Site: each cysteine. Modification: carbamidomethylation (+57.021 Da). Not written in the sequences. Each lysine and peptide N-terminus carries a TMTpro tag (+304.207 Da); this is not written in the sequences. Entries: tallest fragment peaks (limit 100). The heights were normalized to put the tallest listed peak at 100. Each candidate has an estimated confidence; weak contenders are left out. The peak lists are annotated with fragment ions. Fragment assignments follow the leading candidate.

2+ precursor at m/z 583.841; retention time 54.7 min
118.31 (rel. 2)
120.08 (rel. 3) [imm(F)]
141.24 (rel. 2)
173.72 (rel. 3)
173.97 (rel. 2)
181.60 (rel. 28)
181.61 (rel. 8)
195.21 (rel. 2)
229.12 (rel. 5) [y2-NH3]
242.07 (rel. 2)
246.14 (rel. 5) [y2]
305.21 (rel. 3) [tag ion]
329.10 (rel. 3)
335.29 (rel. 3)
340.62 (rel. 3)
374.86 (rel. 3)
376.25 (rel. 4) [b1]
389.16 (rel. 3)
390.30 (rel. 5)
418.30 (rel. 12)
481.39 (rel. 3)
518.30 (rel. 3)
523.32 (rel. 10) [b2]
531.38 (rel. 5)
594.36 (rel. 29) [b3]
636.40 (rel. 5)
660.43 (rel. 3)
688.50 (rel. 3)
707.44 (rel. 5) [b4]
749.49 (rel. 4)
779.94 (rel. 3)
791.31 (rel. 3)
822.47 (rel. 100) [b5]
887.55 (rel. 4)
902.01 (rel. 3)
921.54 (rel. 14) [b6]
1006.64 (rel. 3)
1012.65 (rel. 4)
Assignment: AFALDVIN
Conf.: secure
Alternative assignments: none close
Elemental formula: C48[13C]7H88N10[15N]2O15
Monoisotopic mass: 1165.6668 Da
Intensity explained: 58%
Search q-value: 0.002
Protein match: Inorganic pyrophosphatase 2, mitochondrial (Ppa2, Q91VM9)
Location: 257-264
Taxon: Mus musculus
Neutral mass: 1165.667 Da
Peptide ends: one end was not made by the enzyme
Order taken from the database: I7-N8

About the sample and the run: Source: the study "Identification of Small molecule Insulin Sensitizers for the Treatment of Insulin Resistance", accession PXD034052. The sample was taken from Mus musculus. Reduction, alkylation, SP3 cleanup, trypsin/Lys-C digestion, TMTpro-16plex labelling, pooling, basic pH reverse-phase fractionation (24 fractions, 12 analysed), stage-tip desalting, LC-MS/MS on Orbitrap Eclipse. Sample conditions: multiplex: pooled TMTpro-16plex channels of mixed experimental conditions. Proteins were cut into peptides with trypsin. The mass spectrometer used was Orbitrap Eclipse, with HCD as the fragmentation method.